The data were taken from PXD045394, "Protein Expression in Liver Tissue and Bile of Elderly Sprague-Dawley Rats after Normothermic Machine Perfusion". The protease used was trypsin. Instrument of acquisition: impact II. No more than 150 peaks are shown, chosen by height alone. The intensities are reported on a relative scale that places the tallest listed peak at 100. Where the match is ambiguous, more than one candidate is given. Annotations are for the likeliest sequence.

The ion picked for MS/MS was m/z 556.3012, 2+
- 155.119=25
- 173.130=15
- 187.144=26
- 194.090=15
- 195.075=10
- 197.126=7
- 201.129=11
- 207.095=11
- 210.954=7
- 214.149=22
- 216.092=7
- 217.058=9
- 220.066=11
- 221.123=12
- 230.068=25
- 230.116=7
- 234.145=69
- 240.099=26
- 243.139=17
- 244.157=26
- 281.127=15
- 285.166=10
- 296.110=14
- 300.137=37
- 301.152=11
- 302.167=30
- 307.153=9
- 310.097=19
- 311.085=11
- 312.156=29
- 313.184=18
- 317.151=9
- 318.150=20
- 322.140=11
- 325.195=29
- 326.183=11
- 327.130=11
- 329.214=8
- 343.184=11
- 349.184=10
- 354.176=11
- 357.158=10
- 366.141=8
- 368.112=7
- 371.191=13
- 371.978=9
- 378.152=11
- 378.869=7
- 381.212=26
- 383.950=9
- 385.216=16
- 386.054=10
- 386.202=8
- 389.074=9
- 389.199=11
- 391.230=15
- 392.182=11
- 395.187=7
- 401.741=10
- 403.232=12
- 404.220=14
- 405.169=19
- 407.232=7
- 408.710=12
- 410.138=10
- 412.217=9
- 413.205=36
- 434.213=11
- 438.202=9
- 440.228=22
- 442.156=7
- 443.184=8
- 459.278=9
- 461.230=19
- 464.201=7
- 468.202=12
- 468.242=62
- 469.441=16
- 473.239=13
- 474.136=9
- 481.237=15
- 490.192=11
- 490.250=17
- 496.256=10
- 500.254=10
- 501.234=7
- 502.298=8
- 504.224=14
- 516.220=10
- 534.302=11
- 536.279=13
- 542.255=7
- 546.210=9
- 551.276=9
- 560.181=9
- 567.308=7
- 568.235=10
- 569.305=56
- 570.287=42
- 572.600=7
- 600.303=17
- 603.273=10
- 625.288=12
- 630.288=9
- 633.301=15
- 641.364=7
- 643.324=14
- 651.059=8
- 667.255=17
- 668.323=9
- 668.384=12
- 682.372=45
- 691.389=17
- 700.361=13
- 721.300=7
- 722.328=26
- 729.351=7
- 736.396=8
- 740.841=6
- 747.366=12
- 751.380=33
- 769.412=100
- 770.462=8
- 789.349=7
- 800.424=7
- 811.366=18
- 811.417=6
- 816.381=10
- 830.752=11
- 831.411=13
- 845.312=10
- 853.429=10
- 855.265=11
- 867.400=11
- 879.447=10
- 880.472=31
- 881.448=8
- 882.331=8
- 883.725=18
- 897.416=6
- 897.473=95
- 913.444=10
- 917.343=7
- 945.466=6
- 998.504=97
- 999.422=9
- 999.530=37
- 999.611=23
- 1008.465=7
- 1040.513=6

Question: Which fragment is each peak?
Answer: [(234.145, "y2"), (381.212, "y3"), (468.242, "y4"), (682.372, "y6"), (769.412, "y7"), (897.473, "y8"), (998.504, "y9"), (551.276, "y5-H2O"), (751.380, "y7-H2O"), (879.447, "y8-H2O"), (440.228, "y8-H2O(2+)"), (197.126, "b2-H2O"), (412.217, "b4-H2O"), (413.205, "b4-NH3"), (187.144, "a2"), (302.167, "internal SLT"), (322.140, "internal SFS"), (389.199, "internal SLTS")]

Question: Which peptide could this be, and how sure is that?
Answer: ITQSLTSFSK (0.99)